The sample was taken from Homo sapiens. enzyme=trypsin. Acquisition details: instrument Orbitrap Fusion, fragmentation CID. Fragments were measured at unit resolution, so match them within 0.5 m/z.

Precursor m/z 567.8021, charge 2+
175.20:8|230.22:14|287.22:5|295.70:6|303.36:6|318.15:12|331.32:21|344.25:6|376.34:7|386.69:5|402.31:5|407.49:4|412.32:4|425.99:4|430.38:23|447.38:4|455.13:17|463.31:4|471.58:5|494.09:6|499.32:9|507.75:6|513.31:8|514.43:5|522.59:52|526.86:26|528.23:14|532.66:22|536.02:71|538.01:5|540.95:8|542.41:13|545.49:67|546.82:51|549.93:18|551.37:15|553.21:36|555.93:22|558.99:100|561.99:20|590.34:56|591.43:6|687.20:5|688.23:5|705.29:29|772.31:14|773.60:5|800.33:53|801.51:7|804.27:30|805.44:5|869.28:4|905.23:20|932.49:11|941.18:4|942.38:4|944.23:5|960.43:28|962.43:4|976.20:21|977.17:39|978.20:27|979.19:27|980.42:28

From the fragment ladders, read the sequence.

The precursor at m/z 567.8021, charge 2+, has a neutral mass of 1133.590 Da.

Reading from the C-terminal end, the y series starts at water plus a proton (19.018):
y1 175.20: +156.18 = R
y ion 545.49: +370.29 = a stretch that the mass alone does not identify
y ion 705.29: +159.80 = C(+57.02)
y ion 804.27: +98.98 = V
Last y -> MH+ (whole peptide): 330.33 = T with the terminal +229.16

From a start of one proton (1.007), the b ions read from the N-terminal end:
b1 331.32: +330.31 = T with the terminal +229.16
b2 430.38: +99.06 = V
b3 590.34: +159.96 = C(+57.02)
b5 800.33: +209.99 = possibly L/I + P
b6 960.43: +160.10 = C(+57.02)
From the final b ion to the full peptide (MH+, water subtracted): 156.16 = R

From these steps alone: [+229.1629]-TVC[+57.0215]<gap 209.99>C[+57.0215]R.

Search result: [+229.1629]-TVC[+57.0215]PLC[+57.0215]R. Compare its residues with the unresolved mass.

209.99 Da is PL, whose residues add up to 210.137.
Total: 1133.589 Da calculated, 1133.590 Da from the precursor.

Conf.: very high
Interpreted peaks: y1 175.20, a1 303.36, y2-NH3 318.15, b1 331.32, a2 402.31, b2-H2O 412.32, b2 430.38, y4-NH3 528.23, y4 545.49, parent-H2O++ 558.99, b3 590.34, b3 isotope 591.43, y5-NH3 688.23, y5 705.29, b5 800.33, b5 isotope 801.51, y6 804.27, y6 isotope 805.44, a6 932.49, b6 960.43